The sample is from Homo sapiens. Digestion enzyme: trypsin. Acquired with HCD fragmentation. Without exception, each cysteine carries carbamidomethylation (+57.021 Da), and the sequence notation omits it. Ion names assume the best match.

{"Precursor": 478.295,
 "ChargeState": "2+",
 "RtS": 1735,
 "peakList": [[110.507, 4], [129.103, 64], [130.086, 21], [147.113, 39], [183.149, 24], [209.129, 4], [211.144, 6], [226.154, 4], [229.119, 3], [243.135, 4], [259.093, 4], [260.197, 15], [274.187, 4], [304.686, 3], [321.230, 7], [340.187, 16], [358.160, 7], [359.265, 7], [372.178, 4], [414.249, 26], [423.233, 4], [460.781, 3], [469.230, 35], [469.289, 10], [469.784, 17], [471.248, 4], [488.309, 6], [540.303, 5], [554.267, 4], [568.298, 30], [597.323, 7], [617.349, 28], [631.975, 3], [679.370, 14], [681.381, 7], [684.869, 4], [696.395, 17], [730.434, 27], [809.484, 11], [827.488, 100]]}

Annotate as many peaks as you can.
y1 +K = 147.113, y2 +L = 260.197, y3 +V = 359.265, y4 +E = 488.309, y5 +Q[Deamidated] = 617.349, y6 +I = 730.434, y7 +P = 827.488, y7 2+ = 414.249, b2 +KP = 226.154, b5 +IQ[Deamidated]E = 597.323, b6 +V = 696.395, b7 +L = 809.484, y1-H2O = 129.103, y1-NH3 = 130.086, b2-NH3 = 209.129, b3-H2O = 321.230, b6-NH3 = 679.370, b6-NH3 2+ = 340.187, prec-H2O 2+ = 469.289, prec-NH3 2+ = 469.784, PI-CO internal = 183.149, PI internal = 211.144, EV internal = 229.119, IQ[Deamidated] internal = 243.135, Q[Deamidated]E internal = 259.093, Q[Deamidated]EV internal = 358.160, IQ[Deamidated]E internal = 372.178, PIQ[Deamidated]E internal = 469.230, IQ[Deamidated]EV internal = 471.248, PIQ[Deamidated]EV internal = 568.298, PIQ[Deamidated]EVL internal = 681.381

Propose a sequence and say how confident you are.
1. KPIQ[Deamidated]EVLK - 99%

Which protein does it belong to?
Alcohol dehydrogenase 1A (ADH1A, P07327), residues 249 to 256; number of other genes with the same peptide: 2.

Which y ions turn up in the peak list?
y1, y2, y3, y4, y5, y6 and y7.

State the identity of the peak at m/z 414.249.
The ion at m/z 414.249 is y7 2+, corresponding to the last 7 residues (PIQEVLK), charge 2+.